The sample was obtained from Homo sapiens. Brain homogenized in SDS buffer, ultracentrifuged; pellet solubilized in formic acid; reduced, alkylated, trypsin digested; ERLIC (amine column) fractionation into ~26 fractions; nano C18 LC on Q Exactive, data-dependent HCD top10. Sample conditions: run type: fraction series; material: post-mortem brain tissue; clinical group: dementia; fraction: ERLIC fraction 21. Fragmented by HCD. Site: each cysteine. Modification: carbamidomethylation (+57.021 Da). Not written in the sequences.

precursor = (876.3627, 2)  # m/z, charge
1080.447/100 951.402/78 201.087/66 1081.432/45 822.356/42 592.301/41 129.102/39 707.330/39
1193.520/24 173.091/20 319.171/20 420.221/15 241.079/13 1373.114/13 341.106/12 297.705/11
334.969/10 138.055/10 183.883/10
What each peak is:
- 319.171: y3
- 420.221: y4
- 592.301: y6
- 707.330: y7
- 822.356: y8
- 951.402: y9
- 1080.447: y10
- 1193.520: y11
- 201.087: b2
- 173.091: a2
Leading candidate: AEEDNLEEDDTATSGR (very high)
Modified residues: none
Elemental formula: C67H106N20O35
Mass error: -1.2 ppm
Intensity explained: 73%
Bond coverage: 9 of 15
Source protein: Protein bassoon (BSN, Q9UPA5)
Taxon: Homo sapiens